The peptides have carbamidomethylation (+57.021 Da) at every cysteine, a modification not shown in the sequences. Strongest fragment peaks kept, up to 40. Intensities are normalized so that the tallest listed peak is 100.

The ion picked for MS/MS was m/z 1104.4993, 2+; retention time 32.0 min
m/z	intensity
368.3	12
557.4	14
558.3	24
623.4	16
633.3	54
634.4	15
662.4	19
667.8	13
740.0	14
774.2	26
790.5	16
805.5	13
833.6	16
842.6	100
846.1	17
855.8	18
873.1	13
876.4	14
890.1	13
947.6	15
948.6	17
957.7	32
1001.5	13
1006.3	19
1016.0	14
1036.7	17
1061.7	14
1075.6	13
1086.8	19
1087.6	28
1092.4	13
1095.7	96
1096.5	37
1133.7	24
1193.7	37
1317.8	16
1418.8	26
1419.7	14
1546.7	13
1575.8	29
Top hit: FFDDHKTNGAQAAGDQGLCR [firm, 99%]
PTMs: only the fixed ones | Precursor mass error: +1.2 ppm
Peak labels: y5 633.3 | b5 662.4 | y15^2 774.2 | b6 790.5 | y7 805.5 | y16-H2O^2 833.6 | y16^2 842.6 | y8 876.4 | y9 947.6 | y18-H2O^2 948.6 | y18^2 957.7 | y10 1075.6 | prec-H2O^2 1095.7 | b10 1133.7 | y13 1317.8 | y14 1418.8 | y14+i 1419.7 | b15 1575.8

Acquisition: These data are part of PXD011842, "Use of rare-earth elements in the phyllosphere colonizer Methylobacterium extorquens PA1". The sample derives from Methylorubrum extorquens PA1. Conditions of this sample: strain: PA1; material: bacterial cells; setting: in planta (Arabidopsis thaliana phyllosphere). Proteins were cut into peptides with trypsin. Measured on Orbitrap Fusion (HCD). Fragment masses are of low resolution, good to about 0.5 m/z.